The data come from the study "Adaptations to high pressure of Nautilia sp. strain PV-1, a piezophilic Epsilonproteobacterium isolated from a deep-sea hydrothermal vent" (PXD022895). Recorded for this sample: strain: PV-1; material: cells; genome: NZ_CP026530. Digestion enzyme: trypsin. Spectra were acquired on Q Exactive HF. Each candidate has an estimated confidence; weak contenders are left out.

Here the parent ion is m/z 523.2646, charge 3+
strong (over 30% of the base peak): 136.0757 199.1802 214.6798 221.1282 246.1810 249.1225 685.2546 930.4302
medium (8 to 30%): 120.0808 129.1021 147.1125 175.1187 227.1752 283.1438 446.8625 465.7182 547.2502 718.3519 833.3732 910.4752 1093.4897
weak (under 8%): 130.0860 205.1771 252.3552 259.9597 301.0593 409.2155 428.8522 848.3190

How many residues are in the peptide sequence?
The peptide has 13 residues.

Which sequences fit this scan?
IITFYPDGHYDVK, confident

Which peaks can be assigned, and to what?
Imm-F at 120.0808, y1-H2O at 129.1021, y1-NH3 at 130.0860, Imm-Y at 136.0757, y1 at 147.1125, a2 at 199.1802, internal TF-CO at 221.1282, b2 at 227.1752, y2 at 246.1810, internal TF at 249.1225, y8++ at 465.7182, y9++ at 547.2502, internal PDGHYD at 685.2546, y6 at 718.3519, y7 at 833.3732, y8 at 930.4302, y9 at 1093.4897